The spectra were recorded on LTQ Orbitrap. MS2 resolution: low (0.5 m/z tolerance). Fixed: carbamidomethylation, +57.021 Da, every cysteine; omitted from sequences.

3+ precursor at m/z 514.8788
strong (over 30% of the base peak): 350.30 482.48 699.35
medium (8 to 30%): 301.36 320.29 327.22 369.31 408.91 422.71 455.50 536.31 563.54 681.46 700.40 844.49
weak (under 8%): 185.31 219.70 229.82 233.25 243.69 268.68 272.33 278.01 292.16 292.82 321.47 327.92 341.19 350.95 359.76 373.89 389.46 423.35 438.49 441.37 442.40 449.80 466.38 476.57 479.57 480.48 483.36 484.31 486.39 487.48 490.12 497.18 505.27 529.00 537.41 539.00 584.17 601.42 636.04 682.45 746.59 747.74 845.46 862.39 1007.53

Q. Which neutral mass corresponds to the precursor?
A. It is 1541.615 Da, since (m/z − 1.00728) × 3 gives that value.

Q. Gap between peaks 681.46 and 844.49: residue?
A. The two peaks differ by 163.03; this matches tyrosine (Y), residue mass 163.06.

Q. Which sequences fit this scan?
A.
- RYS[Phospho]PPYYS[Phospho]PPR, 99%

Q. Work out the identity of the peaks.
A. 482.48 = prec-H3PO4^3+ | 699.35 = y5 | 350.30 = y5^2+ | 844.49 = b6 | 455.50 = b7-H3PO4^2+ | 536.31 = y4 | 563.54 = y9-H3PO4^2+ | 320.29 = b2 | 369.31 = y3 | 301.36 = y5-H3PO4^2+ | 681.46 = b5 | 700.40 = y5 iso1 | 422.71 = b6^2+ or y6-H2O^2+ | 862.39 = y6 | 529.00 = y8^2+ | 845.46 = b6 iso1 | 486.39 = b4-H3PO4 | 601.42 = y5-H3PO4 | 584.17 = b4 | 746.59 = b6-H3PO4 | 185.31 = y3^2+ | 539.00 = b8-H3PO4^2+ | 373.89 = b6-H3PO4^2+ | 537.41 = y4 iso1 | 487.48 = b4-H3PO4 iso1 | 682.45 = b5 iso1 | 747.74 = b6-H3PO4 iso1